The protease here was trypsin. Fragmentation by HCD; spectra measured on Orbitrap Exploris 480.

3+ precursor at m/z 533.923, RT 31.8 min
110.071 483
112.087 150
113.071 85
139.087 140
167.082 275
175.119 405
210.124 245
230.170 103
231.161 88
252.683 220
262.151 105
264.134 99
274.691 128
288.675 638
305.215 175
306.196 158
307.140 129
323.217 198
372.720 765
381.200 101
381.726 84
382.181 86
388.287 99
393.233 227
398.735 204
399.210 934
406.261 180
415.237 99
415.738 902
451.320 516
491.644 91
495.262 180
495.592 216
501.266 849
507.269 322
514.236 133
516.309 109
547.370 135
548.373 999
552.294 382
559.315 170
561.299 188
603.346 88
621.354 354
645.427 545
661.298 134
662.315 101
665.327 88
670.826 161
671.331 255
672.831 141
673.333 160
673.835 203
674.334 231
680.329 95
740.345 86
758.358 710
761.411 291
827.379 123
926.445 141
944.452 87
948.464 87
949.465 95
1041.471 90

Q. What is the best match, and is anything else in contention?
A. [+304.2071]-RDVS[+79.9663]PFDHSR
Conf.: 0.99

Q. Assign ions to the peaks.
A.
y3 399.210
precursor-H3PO4+++ 501.266
b4-H3PO4++ 372.720
y6 758.358
b2++ 288.675
imm. H 110.071
y1 175.119
b7-H3PO4++ 552.294
cleaved tag 305.215
b2-NH3 559.315
imm. R-NH3 112.087
y8-H3PO4 926.445
y4 514.236
y7-H3PO4 827.379
y2 262.151
y3-H2O 381.200
y9-H3PO4 1041.471
b1++ 231.161
y6-H2O 740.345
y3-NH3 382.181

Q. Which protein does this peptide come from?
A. Tyrosine-protein phosphatase non-receptor type 1 (PTPN1, P18031), residues 47 to 56.

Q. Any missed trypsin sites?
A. 1 missed, following R1.

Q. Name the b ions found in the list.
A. b1 and b2.

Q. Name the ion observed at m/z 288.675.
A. It is b2++ at m/z 288.675: the first 2 residues (RD), charge 2+.